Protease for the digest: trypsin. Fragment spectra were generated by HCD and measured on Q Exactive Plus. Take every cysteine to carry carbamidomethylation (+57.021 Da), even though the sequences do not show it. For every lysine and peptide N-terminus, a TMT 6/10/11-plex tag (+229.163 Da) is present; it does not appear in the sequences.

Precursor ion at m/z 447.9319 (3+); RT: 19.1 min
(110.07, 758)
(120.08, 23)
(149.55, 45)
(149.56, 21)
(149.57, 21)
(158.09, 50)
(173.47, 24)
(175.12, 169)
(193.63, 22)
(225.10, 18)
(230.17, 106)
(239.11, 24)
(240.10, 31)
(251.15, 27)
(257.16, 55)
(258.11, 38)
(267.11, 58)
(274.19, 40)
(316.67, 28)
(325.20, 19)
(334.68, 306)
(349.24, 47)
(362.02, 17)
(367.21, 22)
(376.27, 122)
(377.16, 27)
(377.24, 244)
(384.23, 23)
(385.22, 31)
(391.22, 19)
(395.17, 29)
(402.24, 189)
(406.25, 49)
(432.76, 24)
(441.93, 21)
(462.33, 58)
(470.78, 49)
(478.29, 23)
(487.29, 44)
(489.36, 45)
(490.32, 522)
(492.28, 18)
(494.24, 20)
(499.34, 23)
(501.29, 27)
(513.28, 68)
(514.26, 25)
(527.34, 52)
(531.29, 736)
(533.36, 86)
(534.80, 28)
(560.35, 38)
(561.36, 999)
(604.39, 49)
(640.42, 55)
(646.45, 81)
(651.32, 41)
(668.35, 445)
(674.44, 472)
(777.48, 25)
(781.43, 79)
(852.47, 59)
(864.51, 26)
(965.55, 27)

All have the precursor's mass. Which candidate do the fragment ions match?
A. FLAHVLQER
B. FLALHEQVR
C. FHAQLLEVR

(B)
Matching b and y ions: 8 for A, 17 for B and 5 for C.

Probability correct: 99%
Annotation: 561.36 = b3, 110.07 = imm H, 531.29 = y4, 490.32 = b2, 674.44 = b4, 668.35 = y5, 334.68 = y5^2, 377.24 = b1, 402.24 = y3, 175.12 = y1, 230.17 = cleaved tag, 533.36 = a3, 646.45 = a4, 781.43 = y6, 513.28 = y4-H2O, 852.47 = y7, 462.33 = a2, 267.11 = internal-HE, 257.16 = y2-NH3, 158.09 = y1-NH3, 406.25 = b5^2, 470.78 = b6^2, 349.24 = a1, 651.32 = y5-NH3, 274.19 = y2, 258.11 = internal-EQ, 240.10 = internal-EQ-H2O, 385.22 = y3-NH3, 395.17 = internal-HEQ, 534.80 = b7^2, 377.16 = internal-HEQ-H2O, 965.55 = y8, 251.15 = internal-LH, 514.26 = y4-NH3, 239.11 = internal-HE-CO, 384.23 = y3-H2O, 120.08 = imm F, 441.93 = p-H2O^3, 494.24 = internal-HEQV, 391.22 = y6^2